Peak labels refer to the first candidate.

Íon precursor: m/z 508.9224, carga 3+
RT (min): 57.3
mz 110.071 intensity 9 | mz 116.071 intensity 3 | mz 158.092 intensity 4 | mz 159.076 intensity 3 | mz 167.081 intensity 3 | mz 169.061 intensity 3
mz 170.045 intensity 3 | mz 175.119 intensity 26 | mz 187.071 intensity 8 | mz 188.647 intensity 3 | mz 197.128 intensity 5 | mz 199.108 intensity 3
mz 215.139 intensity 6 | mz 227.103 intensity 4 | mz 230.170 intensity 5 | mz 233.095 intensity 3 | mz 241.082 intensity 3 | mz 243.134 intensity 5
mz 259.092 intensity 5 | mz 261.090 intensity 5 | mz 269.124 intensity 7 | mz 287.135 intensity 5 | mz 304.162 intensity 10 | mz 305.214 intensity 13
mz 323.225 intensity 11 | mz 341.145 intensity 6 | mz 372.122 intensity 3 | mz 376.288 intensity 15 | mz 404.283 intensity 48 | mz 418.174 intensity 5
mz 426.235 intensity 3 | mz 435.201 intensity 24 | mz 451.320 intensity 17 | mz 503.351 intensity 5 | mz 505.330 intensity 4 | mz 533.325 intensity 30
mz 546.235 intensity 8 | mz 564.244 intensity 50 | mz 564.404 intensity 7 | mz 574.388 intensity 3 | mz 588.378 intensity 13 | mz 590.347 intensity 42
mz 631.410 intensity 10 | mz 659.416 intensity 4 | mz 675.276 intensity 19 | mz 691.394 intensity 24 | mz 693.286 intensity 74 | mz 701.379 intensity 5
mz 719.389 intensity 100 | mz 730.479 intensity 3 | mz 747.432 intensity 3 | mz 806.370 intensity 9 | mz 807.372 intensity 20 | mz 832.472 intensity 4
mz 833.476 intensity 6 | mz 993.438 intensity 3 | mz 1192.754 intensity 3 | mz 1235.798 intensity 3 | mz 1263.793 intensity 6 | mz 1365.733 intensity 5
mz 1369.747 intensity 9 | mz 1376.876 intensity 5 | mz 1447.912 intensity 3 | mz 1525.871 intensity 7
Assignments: {"y1+": 175.119, "y2+": 304.162, "y3+": 435.201, "y4+": 564.244, "y5+": 693.286, "y6+": 806.370, "b1+": 404.283, "b2+": 533.325, "b3+": 590.347, "b4+": 719.389, "b5+": 832.472, "y1-NH3+": 158.092, "y2-NH3+": 287.135, "y3-NH3+": 418.174, "y4-H2O+": 546.235, "y5-H2O+": 675.276, "b4-H2O+": 701.379, "a1+": 376.288, "a2+": 505.330, "a4+": 691.394, "int EG-CO": 159.076, "int EG-H2O": 169.061, "int EG": 187.071, "int EL-CO": 215.139, "int EM-CO": 233.095, "int EE-H2O": 241.082, "int EL": 243.134, "int EE": 259.092, "int EM": 261.090, "intact tag": 305.214}
Sequence: (tmtpro)-VEGELEEMER
Estimated confidence: 99%
Alternatives: none in contention
PTMs: a TMTpro tag on the N-terminus; Monoisotopic mass: 1523.7462 Da; Bonds covered: 9 of 9; Protein match: Myosin-10 (Myh10, Q9JLT0); Location: 871-880; Organism: Rattus norvegicus; Residues whose order the peaks leave open: none

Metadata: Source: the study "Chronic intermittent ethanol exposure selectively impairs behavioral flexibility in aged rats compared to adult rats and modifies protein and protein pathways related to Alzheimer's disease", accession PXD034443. Origin (species): Rattus norvegicus. Recorded for this sample: material: hippocampus; time: young adult (8 weeks old at start); tmt mix: ethanol gavage and water gavage rats; fraction: 24. The peptides result from digestion with trypsin. The mass spectrometer used for acquisition was Q Exactive HF.